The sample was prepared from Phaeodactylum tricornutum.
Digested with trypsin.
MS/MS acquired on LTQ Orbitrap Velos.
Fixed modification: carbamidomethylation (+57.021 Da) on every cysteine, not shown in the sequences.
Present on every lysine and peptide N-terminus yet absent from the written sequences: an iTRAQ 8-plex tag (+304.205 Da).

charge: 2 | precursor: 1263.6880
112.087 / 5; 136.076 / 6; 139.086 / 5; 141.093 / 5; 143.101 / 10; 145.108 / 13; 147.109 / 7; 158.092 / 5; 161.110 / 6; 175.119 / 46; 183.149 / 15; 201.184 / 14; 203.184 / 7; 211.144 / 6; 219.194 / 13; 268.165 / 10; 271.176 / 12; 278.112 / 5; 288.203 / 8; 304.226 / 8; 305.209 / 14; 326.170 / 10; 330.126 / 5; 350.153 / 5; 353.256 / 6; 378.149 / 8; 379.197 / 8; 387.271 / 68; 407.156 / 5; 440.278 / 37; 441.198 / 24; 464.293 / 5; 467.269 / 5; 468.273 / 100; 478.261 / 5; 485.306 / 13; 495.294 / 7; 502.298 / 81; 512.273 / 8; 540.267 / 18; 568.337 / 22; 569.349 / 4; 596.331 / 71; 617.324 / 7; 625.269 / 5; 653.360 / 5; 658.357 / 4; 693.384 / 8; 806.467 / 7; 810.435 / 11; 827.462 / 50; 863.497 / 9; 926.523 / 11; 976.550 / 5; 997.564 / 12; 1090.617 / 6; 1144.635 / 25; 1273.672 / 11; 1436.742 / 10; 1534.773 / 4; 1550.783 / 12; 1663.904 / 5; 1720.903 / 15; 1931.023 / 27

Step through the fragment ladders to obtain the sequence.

The precursor, m/z 1263.6880 with charge state 2+, has neutral mass 2525.361 Da.

The y-ion series, read from the C-terminus, with a start of 19.018 (water plus a proton):
y1 175.119: +156.101 = R
y2 288.203: +113.084 = L/I
y3 387.271: +99.068 = V
y4 502.298: +115.027 = D
y5 617.324: +115.026 = D
y7 827.462: +210.138 = a gap that fits L/I + P (order open)
y8 926.523: +99.061 = V
y9 997.564: +71.041 = A
y10 1144.635: +147.071 = F
y11 1273.672: +129.037 = E
y12 1436.742: +163.070 = Y
y13 1550.783: +114.041 = N
y15 1720.903: +170.120 = a gap that fits A + V, or G + L/I (order open)
y17 1931.023: +210.120 = a gap that fits L/I + P (order open)
Step from the last y ion to MH+: 595.35 = a gap that fits Q + Y, after taking off the terminal +304.21 (order open)

Take a proton (1.007) as the start and read the b series from the N-terminus:
b1 468.273: +467.266 = Y with the terminal +304.21
b2 596.331: +128.058 = Q
b3 693.384: +97.053 = P
b4 806.467: +113.083 = L/I
b5 863.497: +57.030 = G
b7 1090.617: +227.120 = a gap that fits A + R, or L/I + N, or Q + V (order open)

b 863.497 plus y 1550.783 differs from the neutral mass plus two protons by 113.10 = L/I

Sequence with mass gaps: YQPLGLNYEFAV{210.138}DDVLR. L = Leu or Ile.

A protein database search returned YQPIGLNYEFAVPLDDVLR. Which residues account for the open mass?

PL accounts for the 210.138 gap (calc. 210.137).
Total: 2525.347 Da calculated, 2525.361 Da from the precursor.

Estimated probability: 0.99
Peak labels:
R-NH3 immonium: 112.09
Y immonium: 136.08
y1-NH3: 158.09
y1: 175.12
internal-PI-CO: 183.15
internal-PI: 211.14
internal-PIG: 268.17
y2-NH3: 271.18
internal-NY: 278.11
y2: 288.20
internal-PLD: 326.17
y3: 387.27
internal-NYE: 407.16
a1: 440.28
internal-PLDD: 441.20
b1: 468.27
internal-PIGLN: 495.29
y4: 502.30
internal-PLDDV: 540.27
a2: 568.34
b2: 596.33
y5: 617.32
internal-PIGLNY: 658.36
b3: 693.38
b4: 806.47
y7-NH3: 810.44
y7: 827.46
b5: 863.50
y8: 926.52
y9: 997.56
b7: 1090.62
y10: 1144.64
y11: 1273.67
y12: 1436.74
y13: 1550.78
y15: 1720.90
y17: 1931.02